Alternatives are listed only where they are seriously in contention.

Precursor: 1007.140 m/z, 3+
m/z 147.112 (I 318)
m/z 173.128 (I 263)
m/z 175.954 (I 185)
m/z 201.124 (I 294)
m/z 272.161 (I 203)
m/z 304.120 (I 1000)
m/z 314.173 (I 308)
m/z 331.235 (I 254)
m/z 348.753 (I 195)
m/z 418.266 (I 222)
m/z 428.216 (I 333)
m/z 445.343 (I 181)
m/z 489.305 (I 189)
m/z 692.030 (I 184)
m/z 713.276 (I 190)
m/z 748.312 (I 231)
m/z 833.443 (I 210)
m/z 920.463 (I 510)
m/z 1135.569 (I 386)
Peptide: TVASSPVGPQTQAEGESEEQSSTDQASAIK, probability 0.90
Modified residues: none | Molecular formula: C122H199N35O54 | Calculated monoisotopic mass: 3018.3902 Da | Share of listed intensity explained: 56% | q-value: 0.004 | Protein: Ubiquitin protein ligase E3 component n-recognin 4 (UBR4, A0AAA9TU63) | Neutral mass: 3018.398 Da
Ions assigned: {"y1": 147.112, "a2": 173.128, "b2": 201.124, "b3": 272.161, "y3": 331.235, "y4": 418.266, "b5-H2O": 428.216, "y5": 489.305, "y8": 833.443, "y9": 920.463, "y11": 1135.569}

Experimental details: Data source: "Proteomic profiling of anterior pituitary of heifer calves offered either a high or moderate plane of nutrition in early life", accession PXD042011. Sampled organism(s): Bos taurus. Sample conditions: material: anterior pituitary; treatment: high plane of nutrition; time: 21 weeks of age. The proteins underwent trypsin digestion. Which instrument and fragmentation? Q Exactive HF and HCD.